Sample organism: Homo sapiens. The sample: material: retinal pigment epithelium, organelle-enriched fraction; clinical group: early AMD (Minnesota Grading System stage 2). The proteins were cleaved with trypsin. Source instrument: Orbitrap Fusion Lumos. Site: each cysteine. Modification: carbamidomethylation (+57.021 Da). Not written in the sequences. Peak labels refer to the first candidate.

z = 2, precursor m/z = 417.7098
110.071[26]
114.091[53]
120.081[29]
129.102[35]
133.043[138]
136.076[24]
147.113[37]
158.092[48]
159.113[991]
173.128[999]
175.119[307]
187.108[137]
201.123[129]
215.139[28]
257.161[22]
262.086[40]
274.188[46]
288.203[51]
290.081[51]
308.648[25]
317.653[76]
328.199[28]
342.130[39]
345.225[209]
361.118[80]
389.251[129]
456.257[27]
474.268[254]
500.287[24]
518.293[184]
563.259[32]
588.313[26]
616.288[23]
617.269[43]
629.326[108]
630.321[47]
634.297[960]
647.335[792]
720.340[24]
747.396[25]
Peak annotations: 173.128 a2 | 634.297 y5 | 175.119 y1 | 474.268 y4 | 345.225 y3 | 133.043 imm. C(cam) | 201.123 b2 | 361.118 int. CEA | 317.653 y5^2 | 290.081 int. CE | 158.092 y1-17 | 274.188 y2 | 617.269 y5-17 | 262.086 int. CE-28 | 328.199 y3-17 | 456.257 y4-18 | 308.648 y5-18^2 | 616.288 y5-18 | 257.161 y2-17
Rank 1: SLCEAVR
Confidence in the match: 99%
Mass error: -1.8 ppm
Intensity explained: 55%
Bonds covered: 5 of 6
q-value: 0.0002
Species: Homo sapiens
Precursor neutral mass: 833.405 Da
Order taken from the database: S1-L2